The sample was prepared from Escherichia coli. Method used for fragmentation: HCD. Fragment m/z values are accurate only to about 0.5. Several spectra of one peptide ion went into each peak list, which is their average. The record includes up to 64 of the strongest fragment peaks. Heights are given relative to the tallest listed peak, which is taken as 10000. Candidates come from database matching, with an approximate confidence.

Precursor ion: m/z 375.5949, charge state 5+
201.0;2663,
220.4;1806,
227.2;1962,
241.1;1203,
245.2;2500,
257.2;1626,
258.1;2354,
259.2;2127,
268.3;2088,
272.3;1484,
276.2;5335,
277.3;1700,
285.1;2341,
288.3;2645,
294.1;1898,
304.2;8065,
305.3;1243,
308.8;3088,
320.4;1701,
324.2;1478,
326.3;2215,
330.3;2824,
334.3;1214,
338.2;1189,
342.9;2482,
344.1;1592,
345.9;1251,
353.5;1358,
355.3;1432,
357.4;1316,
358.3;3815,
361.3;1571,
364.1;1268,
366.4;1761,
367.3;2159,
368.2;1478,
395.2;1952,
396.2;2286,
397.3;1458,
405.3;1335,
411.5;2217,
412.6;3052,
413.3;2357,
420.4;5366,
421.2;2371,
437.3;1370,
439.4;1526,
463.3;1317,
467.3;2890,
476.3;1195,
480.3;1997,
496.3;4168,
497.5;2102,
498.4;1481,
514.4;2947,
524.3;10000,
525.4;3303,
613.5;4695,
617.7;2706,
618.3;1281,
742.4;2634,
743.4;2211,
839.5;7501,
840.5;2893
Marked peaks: 276.2 y2, 413.3 y3, 514.4 y4, 613.5 y5, 742.4 y6, 839.5 y7, 420.4 y7^2, 304.2 b2, 467.3 b3, 524.3 b4, 396.2 y3-17, 496.3 y4-18 or a4, 525.4 b4 iso1, 840.5 y7 iso1
Candidate sequences:
* RFYGVQFHPEVTHTR: 99%
Formula: C86H124N26O22
Cleavages seen: 9 of 14
Protein match: GMP synthase [glutamine-hydrolyzing] (guaA, P04079)
Position in protein: 174-188
Protein's organism: Escherichia coli